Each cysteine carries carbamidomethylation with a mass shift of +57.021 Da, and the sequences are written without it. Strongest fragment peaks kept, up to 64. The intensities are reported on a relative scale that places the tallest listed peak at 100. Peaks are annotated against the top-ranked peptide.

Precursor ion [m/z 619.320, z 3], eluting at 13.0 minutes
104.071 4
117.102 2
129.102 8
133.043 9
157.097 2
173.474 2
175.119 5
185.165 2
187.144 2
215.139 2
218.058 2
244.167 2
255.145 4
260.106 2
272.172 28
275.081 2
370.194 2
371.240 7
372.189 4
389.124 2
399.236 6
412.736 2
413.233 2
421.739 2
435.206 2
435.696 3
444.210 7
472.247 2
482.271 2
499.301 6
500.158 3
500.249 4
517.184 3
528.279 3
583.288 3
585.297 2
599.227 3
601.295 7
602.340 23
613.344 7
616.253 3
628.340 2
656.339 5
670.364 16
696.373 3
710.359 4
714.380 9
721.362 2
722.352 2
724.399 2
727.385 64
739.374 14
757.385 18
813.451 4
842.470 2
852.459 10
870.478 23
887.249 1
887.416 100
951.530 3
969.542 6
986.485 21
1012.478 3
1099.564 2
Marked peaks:
175.12	y1
272.17	y2
371.24	y3
499.30	y4
613.34	y5
670.36	y6
727.39	y7
887.42	y8
444.21	y8 2+
986.49	y9
1099.56	y10
157.10	b2
399.24	b3
528.28	b4
585.30	b5
656.34	b6
757.39	b7
870.48	b8
969.54	b9
255.15	y2-NH3
482.27	y4-NH3
710.36	y7-NH3
435.70	y8-NH3 2+
739.37	b7-H2O
370.19	b7-H2O 2+
852.46	b8-H2O
951.53	b9-H2O
129.10	a2
628.34	a6
842.47	a8
187.14	internal TL-CO
215.14	internal TL
218.06	internal CG
260.11	internal VC
275.08	internal CGG
372.19	internal K[GG]E
389.12	internal CGGN
500.25	internal K[GG]EGA
133.04	Imm-C(cam)
Possible identities:
1) GVK[GG]EGATLVCGGNQVPR (0.99)
Theoretical neutral mass: 1854.9370 Da
Share of listed intensity explained: 82%
Backbone bonds with an ion: 15 of 16
Source protein: Cytosolic 10-formyltetrahydrofolate dehydrogenase (Aldh1l1, Q8R0Y6)
Residues: 765-781
Organism: Mus musculus
Measured neutral mass: 1854.938 Da

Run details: The sample analysed here came from Mus musculus. Sample details: material: liver tissue; health: normal tissue. The protease here was trypsin. Peptides were fragmented with HCD and the spectra were recorded on Orbitrap Fusion.